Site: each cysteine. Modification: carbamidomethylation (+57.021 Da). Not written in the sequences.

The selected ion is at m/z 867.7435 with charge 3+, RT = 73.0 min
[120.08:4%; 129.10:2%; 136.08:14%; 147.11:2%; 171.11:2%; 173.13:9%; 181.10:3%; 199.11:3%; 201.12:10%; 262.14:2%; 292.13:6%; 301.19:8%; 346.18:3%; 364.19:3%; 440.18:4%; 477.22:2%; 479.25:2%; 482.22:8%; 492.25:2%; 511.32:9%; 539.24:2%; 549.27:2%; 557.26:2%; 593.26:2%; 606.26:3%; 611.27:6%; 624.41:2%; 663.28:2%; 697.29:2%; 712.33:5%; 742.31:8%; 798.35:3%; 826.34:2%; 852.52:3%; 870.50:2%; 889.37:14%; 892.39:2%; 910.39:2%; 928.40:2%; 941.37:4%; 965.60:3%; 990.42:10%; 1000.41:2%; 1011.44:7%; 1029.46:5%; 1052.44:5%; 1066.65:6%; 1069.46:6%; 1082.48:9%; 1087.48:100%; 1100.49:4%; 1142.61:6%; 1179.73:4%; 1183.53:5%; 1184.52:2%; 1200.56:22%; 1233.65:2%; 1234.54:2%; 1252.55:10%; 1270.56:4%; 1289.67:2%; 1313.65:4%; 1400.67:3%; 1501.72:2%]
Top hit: SLYQGYSETATSILPTFMEGYDK (near certain)
Mods: none | Elemental formula: C117H173N25O40S | Precursor error: +3.6 ppm | Bond coverage: 19 of 22 | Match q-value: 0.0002 | Neutral mass: 2600.209 Da | Cleavage: one end was not made by the enzyme | Order not fixed by the main ion series: S1-L2, S7-E8, G20-Y21
Peak labels: 147.11 [y1] | 262.14 [y2] | 482.22 [y4] | 611.27 [y5] | 742.31 [y6] | 889.37 [y7] | 990.42 [y8] | 1087.48 [y9] | 1200.56 [y10] | 1313.65 [y11] | 1400.67 [y12] | 1501.72 [y13] | 201.12 [b2] | 364.19 [b3] | 492.25 [b4] | 549.27 [b5] | 712.33 [b6] | 928.40 [b8] | 1029.46 [b9] | 1100.49 [b10] | 129.10 [y1-H2O] | 593.26 [y5-H2O] | 1069.46 [y9-H2O] | 346.18 [b3-H2O] | 910.39 [b8-H2O] | 1011.44 [b9-H2O] | 1082.48 [b10-H2O] | 1183.53 [b11-H2O] | 1270.56 [b12-H2O] | 173.13 [a2] | 171.11 [int. PT-CO] | 181.10 [int. PT-H2O] | 199.11 [int. PT] | 292.13 [int. YQ] | 477.22 [int. PTFM] | 606.26 [int. PTFME] | 663.28 [int. PTFMEG] | 120.08 [F immonium] | 136.08 [Y immonium]

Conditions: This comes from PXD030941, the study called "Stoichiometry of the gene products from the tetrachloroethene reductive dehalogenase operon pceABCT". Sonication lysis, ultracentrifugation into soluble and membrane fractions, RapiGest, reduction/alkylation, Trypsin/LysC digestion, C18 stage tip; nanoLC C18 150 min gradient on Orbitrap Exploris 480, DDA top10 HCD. Proteins were subjected to digestion with trypsin. Measurements were performed with Orbitrap Exploris 480 as the instrument.